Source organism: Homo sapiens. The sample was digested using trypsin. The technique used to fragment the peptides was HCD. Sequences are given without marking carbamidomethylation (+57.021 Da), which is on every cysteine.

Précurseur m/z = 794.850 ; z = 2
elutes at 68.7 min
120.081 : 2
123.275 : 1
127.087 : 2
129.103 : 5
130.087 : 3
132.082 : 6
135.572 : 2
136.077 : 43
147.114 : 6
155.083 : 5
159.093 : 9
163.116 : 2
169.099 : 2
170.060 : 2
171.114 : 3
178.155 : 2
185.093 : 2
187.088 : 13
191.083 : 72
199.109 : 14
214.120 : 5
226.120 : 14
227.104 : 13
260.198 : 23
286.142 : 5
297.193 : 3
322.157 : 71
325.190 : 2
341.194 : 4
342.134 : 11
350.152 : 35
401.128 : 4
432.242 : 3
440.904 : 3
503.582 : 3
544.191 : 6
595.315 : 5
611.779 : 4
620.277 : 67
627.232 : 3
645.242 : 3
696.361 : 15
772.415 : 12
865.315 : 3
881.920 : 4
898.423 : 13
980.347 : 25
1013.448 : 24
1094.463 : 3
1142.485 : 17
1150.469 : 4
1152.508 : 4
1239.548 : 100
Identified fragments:
129.103	y1-H2O
130.087	y1-NH3
136.077	imm. Y
147.114	y1
159.093	imm. W
199.109	internal-PE-CO
227.104	internal-PE
260.198	y2
286.142	internal-GDI
322.157	a2
342.134	internal-PED
350.152	b2
544.191	internal-PEDSD
595.315	y5
620.277	y11^2
645.242	internal-PEDSDT
696.361	y6
898.423	y8
1013.448	y9
1142.485	y10
1239.548	y11
Putative peptide: YWPEDSDTYGDIK
Posterior probability: 99%
Theoretical neutral mass: 1587.6729 Da; Protein match: Receptor-type tyrosine-protein phosphatase U (PTPRU, Q92729); Position in protein: 1001-1013; Taxon: Homo sapiens; Measured neutral mass: 1587.685 Da